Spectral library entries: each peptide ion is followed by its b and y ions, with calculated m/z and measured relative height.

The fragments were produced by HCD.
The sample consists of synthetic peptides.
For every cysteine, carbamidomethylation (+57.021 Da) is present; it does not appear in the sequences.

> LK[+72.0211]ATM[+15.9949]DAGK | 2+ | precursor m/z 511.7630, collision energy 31
(147.113;6) <y1>
(204.134;9) <y2>
(275.171;17) <y3>
(314.207;36) <b2>
(317.167;1) <b5++>
(355.163;1) <y7++>
(374.681;1) <b6++>
(385.245;9) <b3>
(390.198;7) <y4>
(455.221;20) <y8++>
(486.292;1) <b4>
(537.234;5) <y5>
(638.281;26) <y6>
(709.319;100) <y7>
(748.355;2) <b6>
(819.392;1) <b7>
(876.413;1) <b8>
(909.435;19) <y8>

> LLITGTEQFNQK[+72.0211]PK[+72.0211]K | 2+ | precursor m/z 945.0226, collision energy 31
(147.113;42) <y1>
(227.175;100) <b2>
(340.259;10) <b3>
(347.229;9) <y2>
(441.307;32) <b4>
(444.282;88) <y3>
(517.287;1) <y7++>
(581.317;4) <y8++>
(599.376;1) <b6>
(644.398;15) <y4>
(696.362;2) <y10++>
(772.456;3) <y5>
(775.396;1) <y12++>
(831.938;3) <y13++>
(871.970;1) <b14++>
(886.499;12) <y6>
(1033.568;11) <y7>
(1161.626;5) <y8>
(1290.669;7) <y9>
(1391.717;5) <y10>
(1445.763;2) <b12>
(1448.738;14) <y11>
(1549.786;13) <y12>
(1662.870;2) <y13>

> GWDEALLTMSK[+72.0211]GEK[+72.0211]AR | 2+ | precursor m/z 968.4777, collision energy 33
(175.119;16) <y1>
(244.108;15) <b2>
(246.156;6) <y2>
(359.135;17) <b3>
(446.272;13) <y3>
(488.178;6) <b4>
(559.215;10) <b5>
(575.315;5) <y4>
(632.336;28) <y5>
(672.299;11) <b6>
(785.383;2) <b7>
(832.452;15) <y6>
(919.484;47) <y7>
(1050.525;47) <y8>
(1104.503;2) <b10>
(1151.573;100) <y9>
(1264.657;72) <y10>
(1377.741;32) <y11>
(1448.778;12) <y12>
(1577.820;3) <y13>
(1692.847;3) <y14>

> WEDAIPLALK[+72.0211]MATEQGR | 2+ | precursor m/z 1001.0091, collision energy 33
(175.119;5) <y1>
(232.140;1) <y2>
(316.129;6) <b2>
(360.199;3) <y3>
(431.156;13) <b3>
(489.242;1) <y4>
(502.193;11) <b4>
(590.289;3) <y5>
(615.277;3) <b5>
(661.326;4) <y6>
(693.874;2) <y12++>
(712.330;1) <b6>
(792.367;6) <y7>
(992.483;8) <y8>
(1105.567;8) <y9>
(1176.604;9) <y10>
(1289.688;3) <y11>
(1386.741;100) <y12>
(1499.825;3) <y13>
(1570.862;1) <y14>
(1685.889;2) <y15>

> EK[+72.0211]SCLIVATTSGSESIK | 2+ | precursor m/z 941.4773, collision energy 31
(147.113;41) <y1>
(260.197;8) <y2>
(330.166;64) <b2>
(347.229;27) <y3>
(417.198;25) <b3>
(455.230;2) <y9++>
(476.271;7) <y4>
(537.779;12) <b9++>
(563.304;1) <y5>
(620.325;10) <y6>
(660.329;1) <b12++>
(703.845;4) <b13++>
(707.357;28) <y7>
(808.405;34) <y8>
(811.883;2) <b15++>
(909.452;69) <y9>
(980.490;84) <y10>
(1079.558;100) <y11>
(1192.642;79) <y12>
(1262.630;7) <b11>
(1305.726;17) <y13>
(1535.726;2) <b14>

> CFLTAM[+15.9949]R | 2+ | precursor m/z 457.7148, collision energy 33
(175.119;52) <y1>
(322.154;7) <y2>
(393.191;26) <y3>
(494.239;86) <y4>
(607.323;100) <y5>
(754.392;15) <y6>

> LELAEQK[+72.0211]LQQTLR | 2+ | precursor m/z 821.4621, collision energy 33
(175.119;29) <y1>
(243.134;100) <b2>
(288.203;17) <y2>
(356.218;29) <b3>
(389.251;20) <y3>
(427.255;10) <b4>
(517.309;30) <y4>
(556.298;7) <b5>
(645.368;49) <y5>
(684.356;5) <b6>
(758.452;67) <y6>
(884.472;8) <b7>
(958.568;58) <y7>
(1086.627;69) <y8>
(1215.669;72) <y9>
(1286.706;69) <y10>
(1399.790;28) <y11>

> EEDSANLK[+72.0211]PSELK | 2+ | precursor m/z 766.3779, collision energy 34
(147.113;42) <y1>
(259.092;19) <b2>
(260.197;14) <y2>
(374.119;16) <b3>
(389.239;7) <y3>
(532.189;8) <b5>
(573.324;100) <y5>
(773.440;23) <y6>
(1000.567;11) <y8>

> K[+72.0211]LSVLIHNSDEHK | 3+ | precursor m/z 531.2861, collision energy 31
(147.113;49) <y1>
(201.123;21) <b3++>
(207.111;1) <y3++>
(284.172;29) <y2>
(314.207;46) <b2>
(401.239;13) <b3>
(413.214;16) <y3>
(432.271;1) <b7++>
(433.691;46) <y7++>
(489.293;1) <b8++>
(490.233;24) <y8++>
(528.241;4) <y4>
(546.775;20) <y9++>
(590.322;61) <b10++>
(596.309;19) <y10++>
(613.392;7) <b5>
(615.273;16) <y5>
(639.826;100) <y11++>
(696.367;36) <y12++>
(726.476;2) <b6>
(729.316;53) <y6>
(863.535;1) <b7>
(866.375;58) <y7>
(977.578;2) <b8>
(979.459;18) <y8>
(1092.543;10) <y9>
(1179.637;4) <b10>
(1191.612;1) <y10>
(1308.679;3) <b11>

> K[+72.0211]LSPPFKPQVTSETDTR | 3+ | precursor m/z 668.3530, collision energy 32
(175.119;23) <y1>
(201.123;63) <b3++>
(276.167;41) <y2>
(314.207;32) <b2>
(401.239;48) <b3>
(454.720;1) <y8++>
(492.241;5) <y4>
(498.292;3) <b4>
(518.749;1) <y9++>
(567.275;18) <y10++>
(631.323;9) <y11++>
(708.316;5) <y6>
(753.383;14) <y13++>
(801.910;100) <y14++>
(809.364;10) <y7>
(845.426;62) <y15++>
(864.446;4) <b15++>
(901.968;4) <y16++>
(908.432;5) <y8>
(1133.543;41) <y10>
(1261.638;5) <y11>
(1408.707;6) <y12>
(1505.759;6) <y13>

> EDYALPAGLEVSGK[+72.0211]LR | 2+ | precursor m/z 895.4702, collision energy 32
(175.119;9) <y1>
(245.077;12) <b2>
(288.203;3) <y2>
(408.140;24) <b3>
(479.177;24) <b4>
(488.319;1) <y3>
(515.798;1) <y9++>
(545.341;3) <y4>
(551.317;1) <y10++>
(592.261;7) <b5>
(599.843;11) <y11++>
(632.373;7) <y5>
(656.385;2) <y12++>
(689.314;1) <b6>
(731.441;8) <y6>
(760.351;1) <b7>
(808.414;1) <b15++>
(817.373;3) <b8>
(860.484;7) <y7>
(930.457;1) <b9>
(973.568;2) <y8>
(1030.589;12) <y9>
(1101.626;7) <y10>
(1158.568;1) <b11>
(1198.679;100) <y11>
(1311.763;4) <y12>
(1382.800;3) <y13>
(1545.864;1) <y14>

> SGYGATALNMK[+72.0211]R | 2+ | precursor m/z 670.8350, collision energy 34
(145.061;4) <b2>
(175.119;38) <y1>
(308.124;8) <b3>
(365.146;8) <b4>
(375.235;9) <y2>
(436.183;7) <b5>
(506.276;16) <y3>
(537.230;2) <b6>
(620.318;49) <y4>
(733.403;57) <y5>
(804.440;67) <y6>
(905.487;100) <y7>
(976.524;33) <y8>
(1033.546;76) <y9>
(1196.609;17) <y10>

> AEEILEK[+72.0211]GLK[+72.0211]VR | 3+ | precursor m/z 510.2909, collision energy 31
(175.119;50) <y1>
(201.087;41) <b2>
(237.655;4) <y3++>
(274.187;21) <y2>
(294.197;7) <y4++>
(322.708;2) <y5++>
(330.130;66) <b3>
(422.766;15) <y6++>
(443.214;31) <b4>
(474.303;57) <y3>
(487.287;22) <y7++>
(543.830;2) <y8++>
(556.298;7) <b5>
(587.388;21) <y4>
(644.409;100) <y5>
(685.340;10) <b6>
(844.525;20) <y6>
(885.456;1) <b7>
(942.478;4) <b8>
(973.568;16) <y7>
(1086.652;4) <y8>

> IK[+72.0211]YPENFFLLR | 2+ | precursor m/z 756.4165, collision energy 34
(175.119;8) <y1>
(288.203;2) <y2>
(314.207;45) <b2>
(401.287;1) <y3>
(477.271;6) <b3>
(518.285;8) <y8++>
(548.355;3) <y4>
(599.816;3) <y9++>
(695.424;3) <y5>
(809.467;12) <y6>
(938.509;8) <y7>
(1035.562;100) <y8>
(1198.625;70) <y9>
(1398.742;4) <y10>